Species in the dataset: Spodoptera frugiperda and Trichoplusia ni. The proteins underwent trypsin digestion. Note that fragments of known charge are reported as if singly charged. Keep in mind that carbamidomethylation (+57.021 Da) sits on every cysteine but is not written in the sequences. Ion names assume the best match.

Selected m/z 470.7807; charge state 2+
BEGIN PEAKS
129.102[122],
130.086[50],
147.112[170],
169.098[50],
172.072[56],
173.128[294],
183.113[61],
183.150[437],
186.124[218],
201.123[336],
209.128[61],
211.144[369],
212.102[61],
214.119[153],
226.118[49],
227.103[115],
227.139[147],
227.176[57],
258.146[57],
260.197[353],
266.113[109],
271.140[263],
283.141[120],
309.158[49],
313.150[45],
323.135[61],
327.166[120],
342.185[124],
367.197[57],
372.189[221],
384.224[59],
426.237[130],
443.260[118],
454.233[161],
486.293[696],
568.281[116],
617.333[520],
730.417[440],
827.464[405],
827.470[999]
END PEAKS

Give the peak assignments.
- 147.112: y1 +K
- 260.197: y2 +I
- 486.293: y4 +PE
- 617.333: y5 +M
- 730.417: y6 +L
- 827.470: y7 +P
- 211.144: b2 +LP
- 129.102: y1-H2O
- 130.086: y1-NH3
- 183.150: a2
- 227.103: int. PE
- 342.185: int. PLM
- 568.281: int. PLMPE

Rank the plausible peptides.
LPLMPEIK - 99%

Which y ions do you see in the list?
y1, y2, y4, y5, y6 and y7.

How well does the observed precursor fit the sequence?
Expected m/z 470.7804; deviation +0.6 ppm.

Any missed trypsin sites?
No missed cleavages.